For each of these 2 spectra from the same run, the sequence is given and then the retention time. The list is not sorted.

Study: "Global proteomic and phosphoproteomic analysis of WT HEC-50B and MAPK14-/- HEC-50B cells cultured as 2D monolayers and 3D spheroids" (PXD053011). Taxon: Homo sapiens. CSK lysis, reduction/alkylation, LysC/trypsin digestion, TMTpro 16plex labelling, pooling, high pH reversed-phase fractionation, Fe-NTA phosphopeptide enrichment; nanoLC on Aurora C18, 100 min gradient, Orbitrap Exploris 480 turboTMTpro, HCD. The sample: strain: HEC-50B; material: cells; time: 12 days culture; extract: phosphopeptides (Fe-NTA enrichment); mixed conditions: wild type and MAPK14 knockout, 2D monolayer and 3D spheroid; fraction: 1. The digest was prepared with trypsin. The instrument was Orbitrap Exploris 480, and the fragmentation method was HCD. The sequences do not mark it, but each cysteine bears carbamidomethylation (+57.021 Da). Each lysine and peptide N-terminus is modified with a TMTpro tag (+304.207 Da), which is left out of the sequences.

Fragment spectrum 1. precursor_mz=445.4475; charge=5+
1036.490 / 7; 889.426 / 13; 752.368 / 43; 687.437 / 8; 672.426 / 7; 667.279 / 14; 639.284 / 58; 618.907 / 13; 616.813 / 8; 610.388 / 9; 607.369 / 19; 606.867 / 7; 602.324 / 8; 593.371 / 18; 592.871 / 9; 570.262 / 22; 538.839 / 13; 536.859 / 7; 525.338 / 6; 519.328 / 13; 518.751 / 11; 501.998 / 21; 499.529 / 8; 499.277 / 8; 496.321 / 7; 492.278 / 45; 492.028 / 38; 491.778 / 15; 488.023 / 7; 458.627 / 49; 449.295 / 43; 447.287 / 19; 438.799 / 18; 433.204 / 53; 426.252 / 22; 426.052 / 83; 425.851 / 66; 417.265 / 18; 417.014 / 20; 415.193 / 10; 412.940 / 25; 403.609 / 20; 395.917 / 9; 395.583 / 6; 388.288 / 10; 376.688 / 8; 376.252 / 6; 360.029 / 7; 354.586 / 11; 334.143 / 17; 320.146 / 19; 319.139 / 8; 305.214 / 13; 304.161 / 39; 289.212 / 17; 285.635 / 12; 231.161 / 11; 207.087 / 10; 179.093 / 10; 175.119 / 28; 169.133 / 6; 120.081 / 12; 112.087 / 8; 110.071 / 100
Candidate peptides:
1. RKPVFHLS(+79.97)HEER: firm
What each peak is:
y1: 175.12
y2: 304.16
y3: 433.20
y4: 570.26
y4(2+): 285.64
b1(2+): 231.16
b5(2+): 618.91
b5(3+): 412.94
b6(2+): 687.44
b6(3+): 458.63
b7(3+): 496.32
y3-H2O: 415.19
y5-H3PO4: 639.28
y5-H3PO4(2+): 320.15
y6-H3PO4: 752.37
y6-H3PO4(2+): 376.69
y7-H3PO4: 889.43
y8-H3PO4: 1036.49
y8-H3PO4(2+): 518.75
y10-H3PO4(2+): 616.81
b2-NH3(2+): 438.80
b4-NH3(2+): 536.86
b5-NH3(2+): 610.39
precursor-H3PO4(5+): 425.85
imm H: 110.07
imm R-NH3: 112.09
imm F: 120.08
whole tag: 305.21
precursor-H3PO4(5+)+i: 426.05
precursor-H3PO4(5+)+2i: 426.25
RT (min): 40.5

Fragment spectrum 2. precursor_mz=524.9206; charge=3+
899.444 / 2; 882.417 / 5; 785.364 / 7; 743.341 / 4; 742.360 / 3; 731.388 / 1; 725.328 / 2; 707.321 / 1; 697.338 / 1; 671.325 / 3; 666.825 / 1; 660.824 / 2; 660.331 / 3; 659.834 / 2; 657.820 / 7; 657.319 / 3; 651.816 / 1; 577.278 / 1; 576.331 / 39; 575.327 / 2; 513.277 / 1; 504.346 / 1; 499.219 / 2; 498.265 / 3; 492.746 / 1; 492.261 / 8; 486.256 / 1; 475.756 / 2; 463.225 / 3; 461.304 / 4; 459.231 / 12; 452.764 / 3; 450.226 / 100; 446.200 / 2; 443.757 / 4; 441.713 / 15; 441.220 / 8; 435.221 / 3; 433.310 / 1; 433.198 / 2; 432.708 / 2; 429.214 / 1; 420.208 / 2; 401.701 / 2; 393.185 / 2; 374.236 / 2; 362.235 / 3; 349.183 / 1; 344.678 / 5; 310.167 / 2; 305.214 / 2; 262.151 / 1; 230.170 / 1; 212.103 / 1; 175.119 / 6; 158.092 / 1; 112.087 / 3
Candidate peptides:
1. GVDPNS(+79.97)RNSSR: firm
What each peak is:
y1: 175.12
y2: 262.15
y3: 349.18
y4: 463.23
y5(2+): 310.17
y8(2+): 499.22
b1: 362.24
b2: 461.30
b3: 576.33
y1-NH3: 158.09
y4-NH3: 446.20
y6-H3PO4(2+): 344.68
y7-H3PO4(2+): 401.70
y8-H3PO4: 899.44
y8-H3PO4(2+): 450.23
a2: 433.31
precursor-H3PO4(3+): 492.26
int. PN: 212.10
imm R-NH3: 112.09
whole tag: 305.21
RT (min): 20.7